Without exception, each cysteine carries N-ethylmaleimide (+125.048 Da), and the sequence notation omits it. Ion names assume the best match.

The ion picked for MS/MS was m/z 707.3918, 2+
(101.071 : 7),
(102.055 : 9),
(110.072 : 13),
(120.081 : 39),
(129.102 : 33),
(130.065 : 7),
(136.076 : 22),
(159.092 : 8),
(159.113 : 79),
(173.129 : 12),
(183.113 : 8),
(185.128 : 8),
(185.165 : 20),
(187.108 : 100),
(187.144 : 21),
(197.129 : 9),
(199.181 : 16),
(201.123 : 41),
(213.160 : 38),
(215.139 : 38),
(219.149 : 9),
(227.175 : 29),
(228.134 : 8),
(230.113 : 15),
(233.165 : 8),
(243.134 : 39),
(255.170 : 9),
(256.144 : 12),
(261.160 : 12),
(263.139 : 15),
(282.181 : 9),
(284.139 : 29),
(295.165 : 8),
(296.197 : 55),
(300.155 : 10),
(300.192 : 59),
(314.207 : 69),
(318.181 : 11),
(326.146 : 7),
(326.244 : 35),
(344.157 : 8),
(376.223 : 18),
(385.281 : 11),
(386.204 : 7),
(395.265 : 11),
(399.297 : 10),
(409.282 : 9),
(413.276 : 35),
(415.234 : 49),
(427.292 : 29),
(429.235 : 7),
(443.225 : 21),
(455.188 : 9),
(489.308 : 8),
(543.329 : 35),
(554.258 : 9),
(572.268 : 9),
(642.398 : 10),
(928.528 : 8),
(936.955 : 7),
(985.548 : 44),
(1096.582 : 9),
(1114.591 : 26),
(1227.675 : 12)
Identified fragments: y2 +WL (318.181); y3 +P (415.234); y4 +K (543.329); y5 +V (642.398); y8 +GTQ (928.528); y9 +G (985.548); y10 +E (1114.591); y11 +L (1227.675); b2 +SV (187.108); b3 +L (300.192); b4 +E (429.235); b3-H2O (282.181); a2 (159.113); LEG internal (300.155); GGTQ internal (344.157); GTQV internal (386.204); immonium Q (101.071); immonium E (102.055); immonium W (159.092)
Best candidate: SVLEGGTQVKPWL
ID confidence: very strong
Error: +1.9 ppm | Bond coverage: 8 of 12 | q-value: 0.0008 | Specificity: one end was not made by the enzyme | Order not fixed by the main ion series: S1-V2, G6-Q8, W12-L13

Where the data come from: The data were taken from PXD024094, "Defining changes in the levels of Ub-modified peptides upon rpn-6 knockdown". The sample is from Caenorhabditis elegans. For digestion, trypsin was used. Data were collected with HCD fragmentation on Q Exactive HF.